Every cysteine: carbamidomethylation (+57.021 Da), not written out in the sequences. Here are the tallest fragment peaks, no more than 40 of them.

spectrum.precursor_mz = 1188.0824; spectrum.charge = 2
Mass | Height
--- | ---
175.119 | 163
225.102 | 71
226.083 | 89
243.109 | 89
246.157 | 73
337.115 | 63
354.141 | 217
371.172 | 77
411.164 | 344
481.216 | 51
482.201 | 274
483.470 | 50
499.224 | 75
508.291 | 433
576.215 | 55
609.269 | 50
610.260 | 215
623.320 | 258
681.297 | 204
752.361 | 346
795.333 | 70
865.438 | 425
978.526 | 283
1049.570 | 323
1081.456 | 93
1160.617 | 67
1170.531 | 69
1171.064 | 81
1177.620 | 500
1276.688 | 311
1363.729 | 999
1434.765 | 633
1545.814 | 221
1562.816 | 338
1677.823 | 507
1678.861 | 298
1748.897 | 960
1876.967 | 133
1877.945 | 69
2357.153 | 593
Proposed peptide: QNQGAQADQASVQALLEDYVAR
Match confidence: almost certain
Molecular formula: C99H159N31O37 | Calculated monoisotopic mass: 2374.1513 Da | Error: -0.4 ppm | Cleavages seen: 18 of 21 | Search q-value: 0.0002 | Source protein: Protein hook (LOC113496462, A0A7E5VTM7) | Location: 465-486
Peak labels: {"1363.73": "y12", "1748.90": "y16", "1434.77": "y13", "1677.82": "y15", "1177.62": "y10", "508.29": "y4", "865.44": "y7", "752.36": "y6", "411.16": "b4-NH3", "1562.82": "y14", "1049.57": "y9", "1276.69": "y11", "978.53": "y8", "482.20": "b5-NH3", "623.32": "y5", "1545.81": "y14-NH3", "354.14": "b3-NH3", "610.26": "b6-NH3", "681.30": "b7-NH3", "175.12": "y1", "1876.97": "y17", "1081.46": "b11-H2O", "243.11": "b2", "226.08": "b2-NH3", "371.17": "b3", "499.22": "b5", "246.16": "y2", "225.10": "b2-H2O", "795.33": "b8-H2O", "1160.62": "y10-NH3", "481.22": "b5-H2O", "609.27": "b6-H2O"}

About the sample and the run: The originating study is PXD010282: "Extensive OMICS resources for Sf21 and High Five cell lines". Species in the dataset: Spodoptera frugiperda and Trichoplusia ni. Sample conditions: strain: High Five; material: cells; extract: tryptic peptides, high pH reversed-phase prefractionated; method: MaxQuant Andromeda peak list, HCD FTMS. Proteins were subjected to digestion with trypsin. The software merged each recognised isotope cluster into one peak at charge 1.